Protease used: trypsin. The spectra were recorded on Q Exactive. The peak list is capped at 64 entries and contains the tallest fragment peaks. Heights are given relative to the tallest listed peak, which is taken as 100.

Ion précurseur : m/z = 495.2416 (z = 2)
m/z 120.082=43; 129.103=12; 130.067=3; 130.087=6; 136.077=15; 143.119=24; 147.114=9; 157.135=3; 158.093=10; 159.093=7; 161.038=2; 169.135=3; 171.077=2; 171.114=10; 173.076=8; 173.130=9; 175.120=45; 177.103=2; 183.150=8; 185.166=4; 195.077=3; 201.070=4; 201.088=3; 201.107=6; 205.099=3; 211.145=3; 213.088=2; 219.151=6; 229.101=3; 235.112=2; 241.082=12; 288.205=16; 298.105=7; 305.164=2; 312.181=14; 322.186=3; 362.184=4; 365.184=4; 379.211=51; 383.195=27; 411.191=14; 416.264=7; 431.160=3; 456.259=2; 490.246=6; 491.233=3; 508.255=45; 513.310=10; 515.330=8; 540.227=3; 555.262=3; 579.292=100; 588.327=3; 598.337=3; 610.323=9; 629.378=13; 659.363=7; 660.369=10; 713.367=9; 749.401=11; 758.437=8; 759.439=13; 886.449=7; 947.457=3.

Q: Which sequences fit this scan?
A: [-17.0265]-QEGLAEGFR
Confidence: 0.99

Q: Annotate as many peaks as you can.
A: imm(F) at 120.082, internal GL-CO at 143.119, y1-NH3 at 158.093, internal GL at 171.114, y1 at 175.120, internal GF-CO at 177.103, internal AE at 201.088, internal GF at 205.099, a2 at 213.088, b2 at 241.082, b3 at 298.105, y2-NH3 at 305.164, y2 at 322.186, y3-NH3 at 362.184, y3 at 379.211, a4 at 383.195, b4 at 411.191, y4-H2O at 490.246, y4-NH3 at 491.233, y4 at 508.255, y5 at 579.292, y7 at 749.401

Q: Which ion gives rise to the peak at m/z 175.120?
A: The peak at m/z 175.120 is assigned to y1, which represents the last residue (R), charge 1+.

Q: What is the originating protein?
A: Adenylylsulfatase HINT1 (HINT1, Q8GUN2), residues 108 to 116; number of other genes with the same peptide: 1.

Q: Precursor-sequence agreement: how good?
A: m/z calculated: 495.2380. Resulting error: +7.3 ppm.